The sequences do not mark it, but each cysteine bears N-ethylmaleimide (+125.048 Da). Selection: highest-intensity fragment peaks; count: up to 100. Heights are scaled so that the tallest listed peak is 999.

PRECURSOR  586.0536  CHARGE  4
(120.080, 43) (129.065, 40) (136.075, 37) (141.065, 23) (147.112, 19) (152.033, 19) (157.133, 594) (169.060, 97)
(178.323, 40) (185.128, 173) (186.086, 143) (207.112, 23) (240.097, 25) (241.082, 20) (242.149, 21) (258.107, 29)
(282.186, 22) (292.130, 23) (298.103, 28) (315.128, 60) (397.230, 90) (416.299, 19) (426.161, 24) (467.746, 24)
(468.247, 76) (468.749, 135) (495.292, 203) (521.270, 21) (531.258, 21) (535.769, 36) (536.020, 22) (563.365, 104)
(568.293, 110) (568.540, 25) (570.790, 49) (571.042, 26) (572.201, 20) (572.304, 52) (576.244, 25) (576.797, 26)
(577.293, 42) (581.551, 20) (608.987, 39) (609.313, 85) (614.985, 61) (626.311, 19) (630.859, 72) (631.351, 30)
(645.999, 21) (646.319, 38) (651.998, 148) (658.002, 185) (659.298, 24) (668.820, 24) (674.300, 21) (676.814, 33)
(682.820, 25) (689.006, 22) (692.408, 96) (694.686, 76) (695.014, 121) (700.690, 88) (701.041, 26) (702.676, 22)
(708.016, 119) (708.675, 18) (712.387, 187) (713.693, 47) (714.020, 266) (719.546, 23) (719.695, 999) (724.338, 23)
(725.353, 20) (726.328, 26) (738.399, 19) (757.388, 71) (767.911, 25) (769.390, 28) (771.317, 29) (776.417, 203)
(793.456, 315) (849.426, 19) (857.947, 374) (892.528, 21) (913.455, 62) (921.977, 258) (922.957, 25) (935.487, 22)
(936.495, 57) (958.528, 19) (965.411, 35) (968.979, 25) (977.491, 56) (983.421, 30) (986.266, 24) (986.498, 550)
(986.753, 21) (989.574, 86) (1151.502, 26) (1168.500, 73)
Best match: ALGQEQYQYRDPVTEFLRK, 50% / AIGQEQYQYRDPVTEFLRK, 50%
Measured neutral mass: 2340.185 Da
Identified fragments (best match): [(120.080, "imm. F"), (136.075, "imm. Y"), (147.112, "y1"), (157.133, "a2"), (185.128, "b2"), (186.086, "internal GQ"), (240.097, "internal QE-H2O"), (242.149, "b3"), (258.107, "internal QE"), (282.186, "y4²⁺"), (292.130, "internal QY"), (315.128, "internal GQE"), (397.230, "y6²⁺"), (416.299, "y3"), (495.292, "y8²⁺"), (563.365, "y4"), (568.293, "y18⁴⁺"), (568.540, "y18⁴⁺ iso1"), (572.304, "y13³⁺"), (581.551, "p-H2O⁴⁺"), (614.985, "y14³⁺"), (630.859, "y10²⁺"), (658.002, "y15³⁺"), (676.814, "b11²⁺"), (692.408, "y5"), (700.690, "y16³⁺"), (712.387, "y11²⁺"), (719.695, "y17³⁺"), (757.388, "y18³⁺"), (767.911, "y12-NH3²⁺"), (776.417, "y12²⁺"), (793.456, "y6"), (849.426, "y13-NH3²⁺"), (857.947, "y13²⁺"), (892.528, "y7"), (913.455, "y14-NH3²⁺"), (921.977, "y14²⁺"), (977.491, "y15-H2O²⁺"), (986.498, "y15²⁺"), (989.574, "y8")]

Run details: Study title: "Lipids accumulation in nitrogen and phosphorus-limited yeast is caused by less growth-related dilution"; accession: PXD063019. The study's record names Yarrowia lipolytica and Rhodotorula toruloides. The enzyme used for digestion was trypsin. The experiment used HCD for fragmentation.